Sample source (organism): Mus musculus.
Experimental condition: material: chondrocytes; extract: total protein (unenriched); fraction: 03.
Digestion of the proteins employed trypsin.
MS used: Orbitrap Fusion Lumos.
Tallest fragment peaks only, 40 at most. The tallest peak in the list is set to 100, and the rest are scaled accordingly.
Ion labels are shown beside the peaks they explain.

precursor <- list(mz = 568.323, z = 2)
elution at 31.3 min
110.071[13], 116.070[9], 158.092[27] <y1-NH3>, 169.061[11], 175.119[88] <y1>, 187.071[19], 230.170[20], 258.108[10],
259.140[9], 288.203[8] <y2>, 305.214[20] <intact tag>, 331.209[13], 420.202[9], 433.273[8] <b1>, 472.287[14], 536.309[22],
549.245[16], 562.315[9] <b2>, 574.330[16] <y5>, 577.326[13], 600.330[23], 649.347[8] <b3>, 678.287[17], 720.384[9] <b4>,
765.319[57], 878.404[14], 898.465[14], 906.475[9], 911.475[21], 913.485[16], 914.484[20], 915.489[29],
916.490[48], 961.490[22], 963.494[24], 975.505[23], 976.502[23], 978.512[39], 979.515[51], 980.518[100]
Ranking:
* (+304.21)-QESAQLR 99%
Mods: a TMTpro tag on the N-terminus
Calculated mass: 1134.6318 Da
Share of listed intensity explained: 21%
Bonds covered: 6 of 6
Protein: FYVE and coiled-coil domain-containing protein 1 (Fyco1, Q8VDC1)
Protein positions: 455-461